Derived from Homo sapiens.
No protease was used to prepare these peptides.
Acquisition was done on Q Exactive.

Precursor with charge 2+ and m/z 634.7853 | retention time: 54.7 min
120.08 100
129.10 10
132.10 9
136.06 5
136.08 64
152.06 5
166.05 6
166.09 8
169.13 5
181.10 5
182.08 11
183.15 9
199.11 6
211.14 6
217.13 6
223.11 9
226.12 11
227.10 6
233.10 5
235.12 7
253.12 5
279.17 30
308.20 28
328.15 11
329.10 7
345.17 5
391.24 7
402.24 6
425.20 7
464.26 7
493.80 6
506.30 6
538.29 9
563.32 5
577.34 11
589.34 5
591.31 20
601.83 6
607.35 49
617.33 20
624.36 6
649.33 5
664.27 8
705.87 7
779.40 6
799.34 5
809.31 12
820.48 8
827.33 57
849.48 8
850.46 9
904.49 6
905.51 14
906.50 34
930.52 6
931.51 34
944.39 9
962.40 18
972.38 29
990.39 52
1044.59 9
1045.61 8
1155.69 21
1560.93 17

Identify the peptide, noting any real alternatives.
HPQEDGYYFL (0.99)

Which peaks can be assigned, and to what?
132.10	y1
136.08	immonium Y
235.12	b2
279.17	y2
345.17	b3-18
664.27	b6
799.34	a7
809.31	b7-18
827.33	b7
962.40	a8
972.38	b8-18
990.39	b8

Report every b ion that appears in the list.
b2, b6, b7 and b8.